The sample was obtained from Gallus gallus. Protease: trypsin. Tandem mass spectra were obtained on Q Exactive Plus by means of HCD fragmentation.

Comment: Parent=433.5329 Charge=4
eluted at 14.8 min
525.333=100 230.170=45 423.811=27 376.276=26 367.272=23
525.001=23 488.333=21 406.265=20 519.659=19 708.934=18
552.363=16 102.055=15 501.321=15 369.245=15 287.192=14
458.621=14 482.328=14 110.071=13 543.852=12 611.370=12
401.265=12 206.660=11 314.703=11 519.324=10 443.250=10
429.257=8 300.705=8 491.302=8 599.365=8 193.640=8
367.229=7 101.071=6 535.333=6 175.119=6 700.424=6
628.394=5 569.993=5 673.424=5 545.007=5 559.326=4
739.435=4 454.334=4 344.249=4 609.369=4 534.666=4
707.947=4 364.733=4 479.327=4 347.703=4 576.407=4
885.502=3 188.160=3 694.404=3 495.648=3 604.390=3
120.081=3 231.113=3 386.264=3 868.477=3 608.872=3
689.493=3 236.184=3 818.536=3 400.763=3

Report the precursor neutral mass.
It is 1730.102 Da, since (m/z − 1.00728) × 4 gives that value.

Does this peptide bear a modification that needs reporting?
Yes, the following: a TMT 6/10/11-plex tag on the N-terminus, a TMT 6/10/11-plex tag on K7 and a TMT 6/10/11-plex tag on K8.

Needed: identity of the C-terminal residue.
K, lysine.

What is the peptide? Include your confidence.
(tmt)-RLEQELK(tmt)K(tmt) (prob. 0.99)

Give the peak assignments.
101.07  immonium Q
102.06  immonium E
193.64  b1^2+
230.17  whole tag
314.70  b3^2+
367.27  y2^2+
376.28  y1
386.26  b1
423.81  y3^2+
443.25  b5^2+
479.33  y4-18^2+
482.33  b2-17
488.33  y4^2+
543.85  y5-17^2+
552.36  y5^2+
611.37  b3-17
628.39  b3
673.42  y7^2+
739.44  b4-17
868.48  b5-17
885.50  b5

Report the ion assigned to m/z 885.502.
Peak at m/z 885.502, assigned b5: the first 5 residues (RLEQE), charge 1+.

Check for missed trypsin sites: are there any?
No cut occurred after R1 and K7, so the count is 2.

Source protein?
RNA helicase aquarius (AQR, A0A8V0XHD1), residues 235 to 242.

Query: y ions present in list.
y1, y2, y3, y4, y5 and y7.